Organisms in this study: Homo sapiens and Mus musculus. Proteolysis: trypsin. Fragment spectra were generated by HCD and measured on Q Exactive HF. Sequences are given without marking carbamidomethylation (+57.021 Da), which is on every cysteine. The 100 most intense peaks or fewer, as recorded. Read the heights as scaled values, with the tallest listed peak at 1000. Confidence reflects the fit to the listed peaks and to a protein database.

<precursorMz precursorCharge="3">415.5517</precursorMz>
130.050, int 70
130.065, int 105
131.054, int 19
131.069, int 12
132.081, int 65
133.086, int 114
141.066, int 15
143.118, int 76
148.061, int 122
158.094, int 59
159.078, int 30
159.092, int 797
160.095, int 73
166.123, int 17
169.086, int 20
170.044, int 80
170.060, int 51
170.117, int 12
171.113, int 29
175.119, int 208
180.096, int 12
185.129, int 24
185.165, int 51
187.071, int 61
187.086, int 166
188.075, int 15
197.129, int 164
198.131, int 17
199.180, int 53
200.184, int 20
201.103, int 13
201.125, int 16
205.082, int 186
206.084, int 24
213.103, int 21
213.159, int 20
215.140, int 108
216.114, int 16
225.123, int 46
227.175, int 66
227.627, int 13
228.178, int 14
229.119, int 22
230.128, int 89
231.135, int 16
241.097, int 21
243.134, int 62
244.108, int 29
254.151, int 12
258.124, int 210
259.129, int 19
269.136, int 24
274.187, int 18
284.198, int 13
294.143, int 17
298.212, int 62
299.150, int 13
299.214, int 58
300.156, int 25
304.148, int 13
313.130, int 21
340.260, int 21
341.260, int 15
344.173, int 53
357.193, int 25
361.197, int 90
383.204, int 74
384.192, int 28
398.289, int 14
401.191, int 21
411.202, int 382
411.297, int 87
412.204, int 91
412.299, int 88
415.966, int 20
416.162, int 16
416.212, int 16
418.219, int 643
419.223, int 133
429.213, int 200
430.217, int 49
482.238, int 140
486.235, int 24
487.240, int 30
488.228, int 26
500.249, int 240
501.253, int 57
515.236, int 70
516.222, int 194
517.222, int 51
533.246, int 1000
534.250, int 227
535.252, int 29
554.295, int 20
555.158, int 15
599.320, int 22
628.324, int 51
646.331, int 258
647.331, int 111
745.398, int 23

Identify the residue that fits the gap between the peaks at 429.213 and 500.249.
A residue mass of 71.037, that of alanine (A), matches the observed gap of 71.036.

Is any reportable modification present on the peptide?
Yes. Modification list: deamidation on N7.

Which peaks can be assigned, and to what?
143.118 = internal AV-28 | 158.094 = y1-17 | 159.092 = Imm-W | 160.095 = Imm-W iso1 | 171.113 = internal AV | 175.119 = y1 | 185.165 = internal VL-28 | 201.103 = y3-17^2+ | 201.125 = internal LN(deam)-28 | 213.159 = internal VL | 215.140 = a2 | 216.114 = internal GW-28 | 225.123 = b2-18 | 229.119 = internal LN(deam) | 230.128 = internal WA-28 | 243.134 = b2 | 244.108 = internal GW | 258.124 = internal WA | 259.129 = internal WA iso1 | 284.198 = internal AVL | 344.173 = y2-17 | 357.193 = internal WAV | 361.197 = y2 | 401.191 = y3-17 | 411.202 = b3-18 | 412.204 = b3-18 iso1 | 418.219 = y3 | 419.223 = y3 iso1 | 429.213 = b3 | 430.217 = b3 iso1 | 482.238 = b4-18 | 500.249 = b4 | 501.253 = b4 iso1 | 515.236 = y4-18 | 516.222 = y4-17 | 517.222 = y4-17 iso1 | 533.246 = y4 | 534.250 = y4 iso1 | 535.252 = y4 iso2 | 599.320 = b5 | 646.331 = y5 | 647.331 = y5 iso1 | 745.398 = y6

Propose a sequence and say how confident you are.
ELWAVLN(deam)GWR
P(correct): 99%

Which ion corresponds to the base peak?
The peak at m/z 533.246 comes from y4, that is, the last 4 residues (NGWR), charge 1+.

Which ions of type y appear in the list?
y1, y2, y3, y4, y5 and y6.

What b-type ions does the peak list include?
b2, b3, b4 and b5.